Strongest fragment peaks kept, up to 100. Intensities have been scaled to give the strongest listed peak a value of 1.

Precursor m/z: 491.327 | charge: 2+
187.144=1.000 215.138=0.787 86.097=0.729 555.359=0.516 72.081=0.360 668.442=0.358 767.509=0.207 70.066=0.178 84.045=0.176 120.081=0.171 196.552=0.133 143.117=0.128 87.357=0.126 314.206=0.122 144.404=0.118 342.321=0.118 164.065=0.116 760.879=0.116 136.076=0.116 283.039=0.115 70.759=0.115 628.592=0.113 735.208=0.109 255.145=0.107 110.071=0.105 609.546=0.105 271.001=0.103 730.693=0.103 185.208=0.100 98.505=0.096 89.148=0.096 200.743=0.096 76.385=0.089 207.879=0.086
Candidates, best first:
1. TLVLGILPR	fairly high
Modifications: none
Elemental formula: C46H84N12O11
Calculated mass: 980.6383 Da
Backbone bonds with an ion: 3 of 8
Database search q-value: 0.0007
Protein: Platelet-activating factor acetylhydrolase IB subunit alpha1 (PAFAH1B3, A0A671WH66)
Protein's organism: Sparus aurata
Measured neutral mass: 980.639 Da
Residues the ladder does not order: T1-L2, G5-R9
Assigned peaks:
70.066 imm P
72.081 imm V
86.097 imm L/I
187.144 a2
215.138 b2
255.145 y2-17
314.206 b3
555.359 y5
668.442 y6
767.509 y7

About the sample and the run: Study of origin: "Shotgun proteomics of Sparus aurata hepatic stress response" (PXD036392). Biological source: Sparus aurata. The sample: material: liver; trial: overcrowding; time: 54 days. enzyme=trypsin. Run on Q Exactive.